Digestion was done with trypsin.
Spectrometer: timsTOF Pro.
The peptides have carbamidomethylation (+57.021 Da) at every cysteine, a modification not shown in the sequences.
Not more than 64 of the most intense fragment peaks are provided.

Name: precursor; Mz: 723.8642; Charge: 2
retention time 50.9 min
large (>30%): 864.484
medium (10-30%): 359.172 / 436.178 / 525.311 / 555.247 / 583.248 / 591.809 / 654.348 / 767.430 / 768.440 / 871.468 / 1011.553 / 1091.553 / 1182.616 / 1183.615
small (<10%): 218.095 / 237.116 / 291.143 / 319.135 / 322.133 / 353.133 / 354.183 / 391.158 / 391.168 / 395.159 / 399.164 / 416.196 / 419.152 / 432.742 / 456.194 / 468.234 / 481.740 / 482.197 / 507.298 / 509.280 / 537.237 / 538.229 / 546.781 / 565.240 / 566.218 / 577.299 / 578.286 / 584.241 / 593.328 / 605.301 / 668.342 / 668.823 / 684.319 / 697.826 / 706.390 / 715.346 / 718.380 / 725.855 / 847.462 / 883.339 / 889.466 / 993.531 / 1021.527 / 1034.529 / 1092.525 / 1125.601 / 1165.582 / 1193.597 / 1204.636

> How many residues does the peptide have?
12 amino acid residues.

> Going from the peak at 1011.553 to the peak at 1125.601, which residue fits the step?
The gap is 114.048, which matches asparagine (N), residue mass 114.043.

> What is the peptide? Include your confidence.
TYGNFPLEQHLK [0.99]

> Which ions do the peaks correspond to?
237.116 (a2) | 319.135 (internal GNF) | 322.133 (b3) | 419.152 (b4-NH3) | 432.742 (y7^2) | 436.178 (b4) | 482.197 (internal YGNF) | 507.298 (y4-H2O) | 525.311 (y4) | 555.247 (a5) | 565.240 (b5-H2O) | 566.218 (b5-NH3) | 583.248 (b5) | 591.809 (y10^2) | 605.301 (internal PLEQH) | 654.348 (y5) | 715.346 (precursor-NH3^2) | 718.380 (internal PLEQHL) | 767.430 (y6) | 847.462 (y7-NH3) | 864.484 (y7) | 993.531 (y8-H2O) | 1011.553 (y8) | 1125.601 (y9) | 1165.582 (y10-NH3) | 1182.616 (y10) | 1183.615 (y10+i)